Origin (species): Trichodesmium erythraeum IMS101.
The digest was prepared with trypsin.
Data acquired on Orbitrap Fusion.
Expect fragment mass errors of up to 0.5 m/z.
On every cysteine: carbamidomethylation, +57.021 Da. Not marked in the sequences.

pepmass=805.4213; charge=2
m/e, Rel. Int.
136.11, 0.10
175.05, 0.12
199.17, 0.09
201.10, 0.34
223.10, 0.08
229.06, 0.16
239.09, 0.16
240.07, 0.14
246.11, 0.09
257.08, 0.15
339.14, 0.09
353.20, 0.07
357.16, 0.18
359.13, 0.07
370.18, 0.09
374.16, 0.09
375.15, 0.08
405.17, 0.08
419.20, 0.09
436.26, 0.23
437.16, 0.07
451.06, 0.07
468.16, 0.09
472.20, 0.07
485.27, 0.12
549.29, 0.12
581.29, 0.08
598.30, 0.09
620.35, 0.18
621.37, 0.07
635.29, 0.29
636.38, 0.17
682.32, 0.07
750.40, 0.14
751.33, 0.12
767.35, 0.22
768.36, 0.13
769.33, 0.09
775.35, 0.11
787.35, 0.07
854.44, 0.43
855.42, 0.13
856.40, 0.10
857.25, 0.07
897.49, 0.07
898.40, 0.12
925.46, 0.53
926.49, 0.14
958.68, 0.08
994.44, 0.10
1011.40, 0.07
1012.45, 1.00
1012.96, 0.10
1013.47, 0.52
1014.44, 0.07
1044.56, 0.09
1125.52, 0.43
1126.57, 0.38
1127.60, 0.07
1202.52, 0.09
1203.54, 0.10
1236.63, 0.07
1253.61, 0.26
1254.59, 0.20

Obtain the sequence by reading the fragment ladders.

Neutral precursor mass: 1608.828 Da, from m/z 805.4213 at charge 2+.

y ladder, starting at 19.018 for water plus a proton, read from the C-terminus:
y1 175.05: +156.03 = R
y3 436.26: +261.21 = maybe C(+57.02) + T, or F + N, or M(+15.99) + N; order not shown
y4 549.29: +113.03 = L/I
y5 620.35: +71.06 = A
y6 767.35: +147.00 = F
y7 854.44: +87.09 = S
y8 925.46: +71.02 = A
y9 1012.45: +86.99 = S
y10 1125.52: +113.07 = L/I
y11 1253.61: +128.09 = K/Q
The whole peptide (MH+) lies 356.23 above the last y ion, matching a gap, left open

Start at 1.007 (a proton) and follow the b series from the N-terminus:
b2 229.06: +228.05 = maybe D + L/I, or E + V, or M + P, or N + N; order not shown
b3 357.16: +128.10 = K/Q
b4 485.27: +128.11 = K/Q
b5 598.30: +113.03 = L/I

What the steps support is [gap 228.05](K/Q)(K/Q)LSASFAL[gap 261.21]R; they leave the rest open. Mass does not tell L from I, so L stands for either.

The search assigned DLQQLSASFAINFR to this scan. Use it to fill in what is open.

Gap 228.05 -> DL (228.111)
Gap 261.21 -> NF (261.111)
Whole peptide: calculated 1608.826 Da, measured 1608.828.

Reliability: 0.99
Annotation: y1+ 175.05, a2+ 201.10, b2+ 229.06, b3-H2O+ 339.14, b3+ 357.16, y3+ 436.26, y3+ M+1 437.16, b4-NH3+ 468.16, b4+ 485.27, y4+ 549.29, b5-NH3+ 581.29, b5+ 598.30, y5+ 620.35, y5+ M+1 621.37, y12-H2O++ 682.32, y6-NH3+ 750.40, y6+ 767.35, y6+ M+1 768.36, y7+ 854.44, y7+ M+1 855.42, y8+ 925.46, y8+ M+1 926.49, y9-H2O+ 994.44, y9+ 1012.45, y10+ 1125.52, y10+ M+1 1126.57, y11-NH3+ 1236.63, y11+ 1253.61, y11+ M+1 1254.59